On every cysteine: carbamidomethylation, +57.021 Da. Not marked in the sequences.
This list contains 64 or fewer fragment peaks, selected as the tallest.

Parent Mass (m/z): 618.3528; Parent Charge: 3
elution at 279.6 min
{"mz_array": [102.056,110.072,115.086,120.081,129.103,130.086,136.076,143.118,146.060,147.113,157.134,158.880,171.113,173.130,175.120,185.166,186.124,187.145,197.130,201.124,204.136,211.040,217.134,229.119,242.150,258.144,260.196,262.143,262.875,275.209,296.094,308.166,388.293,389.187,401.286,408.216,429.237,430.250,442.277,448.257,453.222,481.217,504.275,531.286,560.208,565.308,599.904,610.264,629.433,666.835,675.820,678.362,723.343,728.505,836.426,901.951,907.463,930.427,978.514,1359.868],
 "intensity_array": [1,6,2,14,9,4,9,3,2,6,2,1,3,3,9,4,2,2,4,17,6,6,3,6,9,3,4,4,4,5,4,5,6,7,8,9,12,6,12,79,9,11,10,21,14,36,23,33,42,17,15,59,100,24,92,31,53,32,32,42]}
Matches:
1. [Formyl]-FPAHELIAAM[Oxidation]VAAVLKK	0.80
Assignments: 102.056 (immonium E) | 110.072 (immonium H) | 120.081 (immonium F) | 129.103 (y1-H2O) | 130.086 (y1-NH3) | 143.118 (int. VA-CO) | 147.113 (y1) | 171.113 (int. VA) | 242.150 (int. VAA) | 275.209 (y2) | 388.293 (y3) | 389.187 (int. AAM[Oxidation]V) | 453.222 (a4) | 481.217 (b4) | 610.264 (b5) | 629.433 (y6) | 723.343 (b6) | 728.505 (y7) | 836.426 (b7) | 907.463 (b8) | 978.514 (b9)

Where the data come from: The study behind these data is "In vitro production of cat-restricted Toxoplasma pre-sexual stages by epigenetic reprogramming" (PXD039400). The study covers Homo sapiens and Toxoplasma gondii RH. Conditions of this sample: strain: RH AP2XII-1 mAID / AP2XI-2 mAID; material: infected human foreskin fibroblast cells; genotype: AP2XII-1 and AP2XI-2 conditional double knockdown (auxin-inducible degron); treatment: indole-3-acetic acid (AP2 depletion); time: 48 h; medium: DMEM with 10% fetal bovine serum. For digestion, trypsin was used. Instrument: Q Exactive HF.